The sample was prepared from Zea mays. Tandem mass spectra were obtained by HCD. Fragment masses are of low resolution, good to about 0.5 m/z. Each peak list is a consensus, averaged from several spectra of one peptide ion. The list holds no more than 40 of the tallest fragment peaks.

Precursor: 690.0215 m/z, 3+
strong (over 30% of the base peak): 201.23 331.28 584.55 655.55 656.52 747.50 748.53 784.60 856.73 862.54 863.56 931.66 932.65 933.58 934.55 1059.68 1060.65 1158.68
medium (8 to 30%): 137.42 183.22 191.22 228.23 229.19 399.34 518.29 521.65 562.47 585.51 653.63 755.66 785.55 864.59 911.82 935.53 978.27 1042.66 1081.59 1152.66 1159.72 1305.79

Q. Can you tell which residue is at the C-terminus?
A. K, that is, lysine.

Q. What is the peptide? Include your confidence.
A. LDQSDGFFVQFEAPALRK, probability 99%

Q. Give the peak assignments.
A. {"201.23": "a2", "229.19": "b2", "399.34": "y3-17", "521.65": "y9-18^2", "584.55": "y5", "585.51": "y5 M+1", "653.63": "y11^2", "655.55": "y6", "656.52": "y6 M+1", "755.66": "y13^2", "784.60": "y7", "785.55": "y7 M+1", "856.73": "y15^2", "911.82": "y16-18^2", "931.66": "y8", "932.65": "y8 M+1", "978.27": "y17^2", "1042.66": "y9-17", "1059.68": "y9", "1060.65": "y9 M+1", "1158.68": "y10", "1159.72": "y10 M+1", "1305.79": "y11"}